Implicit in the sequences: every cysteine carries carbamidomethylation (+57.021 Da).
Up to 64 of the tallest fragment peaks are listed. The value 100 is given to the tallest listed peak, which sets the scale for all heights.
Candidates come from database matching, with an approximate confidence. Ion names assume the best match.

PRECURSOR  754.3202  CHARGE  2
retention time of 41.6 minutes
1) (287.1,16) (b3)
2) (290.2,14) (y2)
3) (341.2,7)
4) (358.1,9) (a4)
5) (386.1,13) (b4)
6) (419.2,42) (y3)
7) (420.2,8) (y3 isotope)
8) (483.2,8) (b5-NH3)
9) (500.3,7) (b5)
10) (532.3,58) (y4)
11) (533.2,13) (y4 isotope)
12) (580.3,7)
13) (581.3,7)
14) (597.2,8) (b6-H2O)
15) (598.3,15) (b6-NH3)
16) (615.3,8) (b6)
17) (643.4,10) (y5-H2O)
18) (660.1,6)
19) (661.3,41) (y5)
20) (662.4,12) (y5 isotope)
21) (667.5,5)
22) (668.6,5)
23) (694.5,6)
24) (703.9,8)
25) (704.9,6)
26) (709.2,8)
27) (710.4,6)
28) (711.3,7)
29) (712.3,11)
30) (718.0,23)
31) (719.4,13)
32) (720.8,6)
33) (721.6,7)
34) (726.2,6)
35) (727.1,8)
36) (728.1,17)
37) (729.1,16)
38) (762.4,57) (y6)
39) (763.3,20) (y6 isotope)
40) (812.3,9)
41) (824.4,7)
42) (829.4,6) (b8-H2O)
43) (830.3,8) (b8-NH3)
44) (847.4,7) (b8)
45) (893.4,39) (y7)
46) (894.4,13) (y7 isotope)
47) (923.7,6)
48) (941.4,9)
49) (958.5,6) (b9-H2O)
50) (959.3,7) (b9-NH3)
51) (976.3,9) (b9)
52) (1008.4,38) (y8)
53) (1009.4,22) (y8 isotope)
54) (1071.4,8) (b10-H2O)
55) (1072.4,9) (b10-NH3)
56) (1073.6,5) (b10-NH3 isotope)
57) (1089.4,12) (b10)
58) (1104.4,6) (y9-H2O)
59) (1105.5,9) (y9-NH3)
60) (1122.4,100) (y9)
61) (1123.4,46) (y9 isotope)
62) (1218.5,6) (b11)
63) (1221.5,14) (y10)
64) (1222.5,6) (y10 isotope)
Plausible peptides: {"GNDVNDMTEIEDR": "99%"}
Calculated monoisotopic mass: 1506.6257 Da
Error: +0.1 ppm
Bonds covered: 9 of 12
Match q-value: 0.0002
Source protein: Squalene monooxygenase (TCDM_04105, V5BRL1)
Location: 383-395
Species: Trypanosoma cruzi
Neutral mass: 1506.626 Da
Residues whose order the peaks leave open: G1-D3, D12-R13

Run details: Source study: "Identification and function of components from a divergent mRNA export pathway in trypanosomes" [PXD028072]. Organism(s): Trypanosoma cruzi Dm28c. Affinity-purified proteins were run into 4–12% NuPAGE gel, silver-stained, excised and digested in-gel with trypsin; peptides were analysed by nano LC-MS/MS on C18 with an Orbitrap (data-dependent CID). The sample: strain: Dm28c; genotype: wild type. The proteins underwent trypsin digestion. Measurements were performed with LTQ Orbitrap XL ETD as the instrument. Fragments were measured at unit resolution, so match them within 0.5 m/z.